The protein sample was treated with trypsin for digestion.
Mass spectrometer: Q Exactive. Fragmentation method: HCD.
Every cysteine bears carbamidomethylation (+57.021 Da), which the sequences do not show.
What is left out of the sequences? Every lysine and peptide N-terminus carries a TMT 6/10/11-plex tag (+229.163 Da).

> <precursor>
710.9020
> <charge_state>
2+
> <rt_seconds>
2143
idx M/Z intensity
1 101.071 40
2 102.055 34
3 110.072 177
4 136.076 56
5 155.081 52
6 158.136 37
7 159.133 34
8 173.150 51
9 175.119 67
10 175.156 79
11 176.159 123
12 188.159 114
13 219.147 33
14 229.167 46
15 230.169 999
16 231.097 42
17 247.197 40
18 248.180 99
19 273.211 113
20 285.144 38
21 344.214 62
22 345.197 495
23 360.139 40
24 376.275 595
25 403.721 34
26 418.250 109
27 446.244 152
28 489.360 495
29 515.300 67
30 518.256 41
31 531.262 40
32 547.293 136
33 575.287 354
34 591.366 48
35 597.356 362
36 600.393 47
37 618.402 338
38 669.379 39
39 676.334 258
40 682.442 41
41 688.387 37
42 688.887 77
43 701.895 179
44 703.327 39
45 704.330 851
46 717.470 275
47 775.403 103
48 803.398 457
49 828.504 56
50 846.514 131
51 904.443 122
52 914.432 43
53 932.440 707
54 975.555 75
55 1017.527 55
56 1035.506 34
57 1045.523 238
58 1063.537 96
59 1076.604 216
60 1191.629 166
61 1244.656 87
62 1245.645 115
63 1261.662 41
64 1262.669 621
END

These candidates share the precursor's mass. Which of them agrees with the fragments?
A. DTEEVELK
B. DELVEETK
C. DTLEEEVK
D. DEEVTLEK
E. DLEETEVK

A fits best. Count of matched b and y ions: 14 for A, 4 for B, 6 for C, 6 for D and 4 for E.

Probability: 0.99
Fragment assignments: cleaved tag (230.169); b4 (704.330); b6 (932.440); y1 (376.275); b1 (345.197); y2 (489.360); b5 (803.398); b3 (575.287); y3 (618.402); y4 (717.470); a4 (676.334); b7 (1045.523); y7 (1076.604); p-H2O^2+ (701.895); b2 (446.244); a3 (547.293); y5 (846.514); a6 (904.443); a2 (418.250); a5 (775.403); y6 (975.555); y5-H2O (828.504); a7 (1017.527); y3-H2O (600.393); b6-H2O (914.432); internal TE (231.097); internal TEE (360.139); E immonium (102.055)